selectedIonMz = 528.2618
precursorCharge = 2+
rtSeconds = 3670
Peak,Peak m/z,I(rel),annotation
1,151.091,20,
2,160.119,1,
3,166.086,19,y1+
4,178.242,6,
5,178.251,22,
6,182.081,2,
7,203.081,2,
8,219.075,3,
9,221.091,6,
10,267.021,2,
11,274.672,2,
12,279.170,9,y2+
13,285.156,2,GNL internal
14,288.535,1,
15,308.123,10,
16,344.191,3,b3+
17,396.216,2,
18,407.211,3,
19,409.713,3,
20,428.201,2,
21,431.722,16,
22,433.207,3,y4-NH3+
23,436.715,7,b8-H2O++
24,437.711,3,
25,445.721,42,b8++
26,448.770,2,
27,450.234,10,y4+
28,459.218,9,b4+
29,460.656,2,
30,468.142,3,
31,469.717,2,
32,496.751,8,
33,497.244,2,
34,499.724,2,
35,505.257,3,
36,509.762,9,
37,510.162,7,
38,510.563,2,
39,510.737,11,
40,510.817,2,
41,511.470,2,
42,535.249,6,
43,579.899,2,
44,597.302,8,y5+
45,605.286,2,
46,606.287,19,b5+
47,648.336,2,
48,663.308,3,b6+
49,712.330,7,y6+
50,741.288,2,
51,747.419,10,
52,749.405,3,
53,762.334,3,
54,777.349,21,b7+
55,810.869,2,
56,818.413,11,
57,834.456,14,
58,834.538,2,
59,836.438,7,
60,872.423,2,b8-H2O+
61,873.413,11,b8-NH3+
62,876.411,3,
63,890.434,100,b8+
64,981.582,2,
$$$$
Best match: KSQDFGNLF
Estimated probability: 0.99
Monoisotopic mass: 1054.5084 Da
Error: +0.7 ppm
Explained intensity: 54%
Bond coverage: 6 of 8
Protein: DNA topoisomerase 2-beta (TOP2B, Q02880)
Species: Homo sapiens
Measured neutral mass: 1054.509 Da

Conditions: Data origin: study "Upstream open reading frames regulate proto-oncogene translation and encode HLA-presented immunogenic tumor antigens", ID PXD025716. Origin (species): Homo sapiens. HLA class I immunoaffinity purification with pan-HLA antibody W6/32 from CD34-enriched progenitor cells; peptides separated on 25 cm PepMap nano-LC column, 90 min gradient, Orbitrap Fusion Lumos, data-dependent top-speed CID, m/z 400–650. Recorded for this sample: material: CD34-enriched hematopoietic progenitor cells from mobilized blood; clinical group: benign (no hematological malignancy); extract: HLA class I peptides (W6/32 immunoaffinity); method: nano-LC-MS/MS, Orbitrap Fusion Lumos, CID, positive. Was there a digestion step? No, the peptides were measured without protease treatment. Fragmentation type: CID.